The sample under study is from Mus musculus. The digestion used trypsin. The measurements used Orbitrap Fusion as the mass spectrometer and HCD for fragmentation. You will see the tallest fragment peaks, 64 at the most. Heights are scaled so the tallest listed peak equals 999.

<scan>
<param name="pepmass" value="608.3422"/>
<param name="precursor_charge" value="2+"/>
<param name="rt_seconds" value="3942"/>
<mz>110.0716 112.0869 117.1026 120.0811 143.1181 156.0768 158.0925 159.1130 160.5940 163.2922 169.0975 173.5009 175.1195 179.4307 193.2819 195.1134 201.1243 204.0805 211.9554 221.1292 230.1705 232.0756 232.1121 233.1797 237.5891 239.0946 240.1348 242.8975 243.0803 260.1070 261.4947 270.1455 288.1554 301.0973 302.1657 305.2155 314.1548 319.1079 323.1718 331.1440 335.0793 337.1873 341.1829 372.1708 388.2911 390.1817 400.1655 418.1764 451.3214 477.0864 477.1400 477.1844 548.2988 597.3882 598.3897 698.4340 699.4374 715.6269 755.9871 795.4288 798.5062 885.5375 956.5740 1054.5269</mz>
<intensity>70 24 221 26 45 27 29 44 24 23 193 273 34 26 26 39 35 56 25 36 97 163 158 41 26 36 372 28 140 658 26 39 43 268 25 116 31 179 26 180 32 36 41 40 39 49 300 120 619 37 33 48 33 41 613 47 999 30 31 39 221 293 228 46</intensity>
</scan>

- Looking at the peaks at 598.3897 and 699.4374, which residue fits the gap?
  Observed difference: 101.0477. Matching residue: threonine (T). Residue mass: 101.0477.

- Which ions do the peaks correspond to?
  699.4374 -> y3; 260.1070 -> b2; 451.3214 -> y1; 598.3897 -> y2; 400.1655 -> b4-H2O; 885.5375 -> y5; 301.0973 -> int. C(cam)AS-H2O; 956.5740 -> y6; 798.5062 -> y4; 331.1440 -> b3; 319.1079 -> int. C(cam)AS; 232.0756 -> int. C(cam)A; 232.1121 -> a2; 418.1764 -> b4; 305.2155 -> tag ion; 204.0805 -> int. C(cam)A-CO; 390.1817 -> a4; 288.1554 -> int. SVT; 270.1455 -> int. SVT-H2O; 201.1243 -> int. VT; 120.0811 -> immonium F

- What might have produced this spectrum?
  VC(cam)ASVTFK(tmtpro) 99%

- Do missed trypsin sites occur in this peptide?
  Zero missed sites.

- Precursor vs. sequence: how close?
  The m/z calculates to 608.3400, so the error is +3.7 ppm.